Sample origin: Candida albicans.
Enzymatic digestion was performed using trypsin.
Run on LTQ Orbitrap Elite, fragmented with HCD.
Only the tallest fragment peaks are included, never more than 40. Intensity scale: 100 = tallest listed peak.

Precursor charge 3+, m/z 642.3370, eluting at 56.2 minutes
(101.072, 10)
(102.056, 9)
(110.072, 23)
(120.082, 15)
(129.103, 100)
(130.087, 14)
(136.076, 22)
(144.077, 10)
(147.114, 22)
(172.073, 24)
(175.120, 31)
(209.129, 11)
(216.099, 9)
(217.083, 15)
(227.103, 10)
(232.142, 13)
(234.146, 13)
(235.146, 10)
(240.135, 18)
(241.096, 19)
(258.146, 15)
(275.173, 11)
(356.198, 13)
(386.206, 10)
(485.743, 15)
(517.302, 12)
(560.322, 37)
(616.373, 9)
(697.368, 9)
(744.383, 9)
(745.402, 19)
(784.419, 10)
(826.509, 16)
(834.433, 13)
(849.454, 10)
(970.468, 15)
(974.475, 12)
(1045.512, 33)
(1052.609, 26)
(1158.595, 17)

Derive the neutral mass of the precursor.
Applying (m/z − 1.00728) × 3 yields 1923.989 Da.

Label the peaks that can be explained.
101.072 imm Q; 102.056 imm E; 129.103 y1-H2O; 130.087 y1-NH3; 144.077 a2; 147.114 y1; 172.073 b2; 241.096 b3-H2O; 258.146 y2-NH3; 275.173 y2; 386.206 y3-H2O; 517.302 y4; 616.373 y5; 784.419 y13++; 826.509 y7; 1052.609 y9

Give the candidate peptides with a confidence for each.
NGSVEEEKPEPLVIEQK
Confidence: 99%
Lower-ranked matches: none found

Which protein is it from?
Uncharacterized protein (EMF1, A0A1D8PQ33), residues 150 to 166.

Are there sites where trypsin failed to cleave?
Missed cleavages: none.

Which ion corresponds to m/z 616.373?
The peak at m/z 616.373 is the ion y5, which here means the last 5 residues (VIEQK), charge 1+.